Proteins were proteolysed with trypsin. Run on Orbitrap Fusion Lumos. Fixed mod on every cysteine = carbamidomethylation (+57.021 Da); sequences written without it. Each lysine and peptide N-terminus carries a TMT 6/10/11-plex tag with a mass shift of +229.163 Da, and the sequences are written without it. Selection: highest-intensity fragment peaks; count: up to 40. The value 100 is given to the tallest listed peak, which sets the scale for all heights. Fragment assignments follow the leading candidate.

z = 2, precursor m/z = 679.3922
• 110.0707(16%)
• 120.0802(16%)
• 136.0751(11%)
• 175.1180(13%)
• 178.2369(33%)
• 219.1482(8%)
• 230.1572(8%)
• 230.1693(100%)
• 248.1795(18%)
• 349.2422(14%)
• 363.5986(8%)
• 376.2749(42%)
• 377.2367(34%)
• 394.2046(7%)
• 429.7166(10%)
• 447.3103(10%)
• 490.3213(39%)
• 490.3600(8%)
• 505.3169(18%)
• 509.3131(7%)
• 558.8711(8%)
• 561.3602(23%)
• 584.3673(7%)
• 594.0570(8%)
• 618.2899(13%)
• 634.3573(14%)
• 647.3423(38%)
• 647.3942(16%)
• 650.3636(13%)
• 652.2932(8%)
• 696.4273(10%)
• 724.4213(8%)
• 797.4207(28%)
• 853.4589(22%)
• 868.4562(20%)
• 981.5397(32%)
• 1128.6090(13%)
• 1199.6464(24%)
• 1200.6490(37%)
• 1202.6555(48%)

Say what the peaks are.
y1 +K	376.2749
y2 +E	505.3169
y3 +E	634.3573
y4 +Y	797.4207
y5 +A	868.4562
y6 +L	981.5397
b1 +F	377.2367
b2 +L	490.3213
b3 +A	561.3602
b4 +Y	724.4213
b5 +E	853.4589
a1	349.2422
a4	696.4273
Imm-F	120.0802
Imm-Y	136.0751
whole tag	230.1693

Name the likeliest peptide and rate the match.
FLAYEEK (99%)

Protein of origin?
Lactoylglutathione lyase (GLO1, A0ABI7ZTF7), residues 72 to 78.

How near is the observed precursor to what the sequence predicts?
The calculated m/z is 679.3920, so the error is +0.3 ppm.

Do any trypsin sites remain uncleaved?
It has none.